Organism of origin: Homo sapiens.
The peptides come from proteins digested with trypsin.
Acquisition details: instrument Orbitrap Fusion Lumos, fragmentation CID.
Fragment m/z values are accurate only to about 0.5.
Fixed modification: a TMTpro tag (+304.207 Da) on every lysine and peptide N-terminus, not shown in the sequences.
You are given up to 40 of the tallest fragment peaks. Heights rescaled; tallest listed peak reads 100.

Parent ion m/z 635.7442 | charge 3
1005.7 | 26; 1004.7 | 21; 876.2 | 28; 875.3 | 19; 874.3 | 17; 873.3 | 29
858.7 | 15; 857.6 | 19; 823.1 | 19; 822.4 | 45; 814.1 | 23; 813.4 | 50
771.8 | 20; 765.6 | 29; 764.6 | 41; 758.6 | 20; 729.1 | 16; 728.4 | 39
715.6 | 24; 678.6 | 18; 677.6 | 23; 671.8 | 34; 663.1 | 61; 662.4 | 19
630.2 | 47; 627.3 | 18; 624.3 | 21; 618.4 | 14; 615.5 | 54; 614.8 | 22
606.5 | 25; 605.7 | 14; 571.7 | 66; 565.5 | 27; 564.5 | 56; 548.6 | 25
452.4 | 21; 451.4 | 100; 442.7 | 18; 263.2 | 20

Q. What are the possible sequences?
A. IVLQVFHSLLK
Conf.: 99%

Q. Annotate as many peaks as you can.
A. {"564.5": "y2", "677.6": "y3", "764.6": "y4", "758.6": "b4", "857.6": "b5", "1004.7": "b6", "571.7": "b7^2", "614.8": "b8^2", "671.8": "b9^2", "728.4": "b10^2", "451.4": "y1 or y5^2", "630.2": "parent-H2O^3", "565.5": "y2 isotope"}

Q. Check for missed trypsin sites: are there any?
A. No missed cleavages.

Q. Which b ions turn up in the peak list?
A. b4, b5, b6, b7, b8, b9 and b10.

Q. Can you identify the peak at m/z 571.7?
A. m/z: 571.7 | Ion: b7^2 | Description: the first 7 residues (IVLQVFH), charge 2+

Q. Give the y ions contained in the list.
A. y2, y3 and y4.